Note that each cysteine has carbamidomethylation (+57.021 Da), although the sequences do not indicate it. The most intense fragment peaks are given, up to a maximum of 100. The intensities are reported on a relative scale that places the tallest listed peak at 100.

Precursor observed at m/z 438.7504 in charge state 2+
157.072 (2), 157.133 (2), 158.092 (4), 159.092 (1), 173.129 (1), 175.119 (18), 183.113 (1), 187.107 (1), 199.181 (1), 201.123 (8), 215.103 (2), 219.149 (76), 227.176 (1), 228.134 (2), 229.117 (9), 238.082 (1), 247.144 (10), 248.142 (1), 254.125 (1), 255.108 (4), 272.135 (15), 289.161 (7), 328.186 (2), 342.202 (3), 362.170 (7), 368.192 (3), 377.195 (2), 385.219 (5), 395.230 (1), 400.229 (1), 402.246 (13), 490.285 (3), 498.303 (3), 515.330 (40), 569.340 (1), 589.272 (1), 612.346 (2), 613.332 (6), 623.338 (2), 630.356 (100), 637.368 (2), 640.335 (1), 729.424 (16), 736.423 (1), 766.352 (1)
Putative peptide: FVDLLNR, probability 0.99
Modified residues: none; Precursor error: -0.3 ppm; Explained intensity: 91%; Cleavages seen: 6 of 6; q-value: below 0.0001; From protein: methylmalonate-semialdehyde dehydrogenase (CoA acylating) (mmsA, Q5LRC6); Residues: 72-78
Marked peaks: y1-NH3 (158.092) | y1 (175.119) | int. VD-CO (187.107) | int. LL-CO (199.181) | int. DL-CO (201.123) | int. VD (215.103) | a2 (219.149) | int. LL (227.176) | int. LN (228.134) | int. DL (229.117) | b2 (247.144) | y2-NH3 (272.135) | y2 (289.161) | int. VDL (328.186) | int. DLL (342.202) | b3 (362.170) | y3-NH3 (385.219) | y3 (402.246) | y4-NH3 (498.303) | y4 (515.330) | y5-H2O (612.346) | y5-NH3 (613.332) | y5 (630.356) | y6 (729.424)

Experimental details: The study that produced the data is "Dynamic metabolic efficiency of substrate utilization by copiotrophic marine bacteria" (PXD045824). The study covers Alteromonas macleodii and Ruegeria pomeroyi DSS-3. The sample: strain: DSS-3; material: cells; medium: glucose + acetate. Proteins were cut into peptides with trypsin. Instrument | Orbitrap Fusion.